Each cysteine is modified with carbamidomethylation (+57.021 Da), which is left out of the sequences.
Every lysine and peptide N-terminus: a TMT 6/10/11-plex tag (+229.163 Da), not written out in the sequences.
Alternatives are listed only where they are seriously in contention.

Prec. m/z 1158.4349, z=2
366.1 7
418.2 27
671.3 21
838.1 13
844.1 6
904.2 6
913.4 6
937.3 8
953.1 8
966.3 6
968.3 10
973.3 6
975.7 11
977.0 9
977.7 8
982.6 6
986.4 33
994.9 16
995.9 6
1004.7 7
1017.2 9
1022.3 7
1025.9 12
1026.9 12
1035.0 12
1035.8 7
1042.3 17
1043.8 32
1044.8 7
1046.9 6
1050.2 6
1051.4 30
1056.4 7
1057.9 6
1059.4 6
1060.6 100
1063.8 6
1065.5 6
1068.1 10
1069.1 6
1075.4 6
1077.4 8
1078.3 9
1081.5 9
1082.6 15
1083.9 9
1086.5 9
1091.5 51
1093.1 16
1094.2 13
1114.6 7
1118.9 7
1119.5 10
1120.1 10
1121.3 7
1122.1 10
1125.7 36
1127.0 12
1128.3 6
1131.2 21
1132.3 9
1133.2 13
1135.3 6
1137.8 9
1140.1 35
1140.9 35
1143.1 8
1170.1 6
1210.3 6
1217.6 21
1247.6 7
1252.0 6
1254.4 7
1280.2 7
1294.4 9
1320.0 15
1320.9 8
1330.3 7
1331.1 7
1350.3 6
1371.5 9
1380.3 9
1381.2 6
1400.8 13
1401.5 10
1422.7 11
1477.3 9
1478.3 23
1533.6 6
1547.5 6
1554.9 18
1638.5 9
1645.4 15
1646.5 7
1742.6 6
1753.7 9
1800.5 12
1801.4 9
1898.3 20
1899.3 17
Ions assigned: 966.3: y8 | 1081.5: y9 +D | 1645.4: y13 | 1898.3: y16 +PGV | 418.2: b2 +ST | 671.3: b5 +PGV | 953.1: b7 +S[Phospho]D | 1068.1: b8 +D | 1350.3: b10 +S[Phospho]D | 1638.5: b12 +QC | 1753.7: b13 +D | 1547.5: y13-H3PO4 | 1800.5: y16-H3PO4 | 1050.2: b8-H2O | 1742.6: b14-H3PO4 | 986.4: b16-H3PO4++ | 1043.8: b17-H3PO4++ | 838.1: y7 or b6 | 1380.3: y12-H3PO4 or b11-H3PO4 | 1478.3: y12 or b11 | 1069.1: b8 M+1 | 1899.3: y16 M+1
Best match: STPGVS[Phospho]DDS[Phospho]DQCDSTQDI (confidence 85%)
Modified residues: phosphorylation on S6 and phosphorylation on S9 | Calculated mass: 2314.8389 Da | Error: +7.1 ppm | Bond coverage: 8 of 17 | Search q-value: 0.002 | Protein match: Dysbindin (Dtnbp1, Q91WZ8) | Residues: 335-352 | Protein's organism: Mus musculus | Precursor neutral mass: 2314.855 Da

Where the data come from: The specimen is from Mus musculus. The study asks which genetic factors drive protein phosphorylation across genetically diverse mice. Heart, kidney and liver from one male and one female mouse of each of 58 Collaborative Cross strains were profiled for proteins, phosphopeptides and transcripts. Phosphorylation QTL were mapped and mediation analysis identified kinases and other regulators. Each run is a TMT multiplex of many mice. Conditions of this sample: strain: Collaborative Cross strains (mixed in multiplex); material: liver; treatment: fasted 6 hours; extract: Fe-NTA phosphopeptide enrichment; multiplexed samples: male and female mice of 58 Collaborative Cross strains plus pooled reference. The proteins were cleaved with trypsin. Fragment ions were generated by CID. MS2 resolution: low (0.5 m/z tolerance).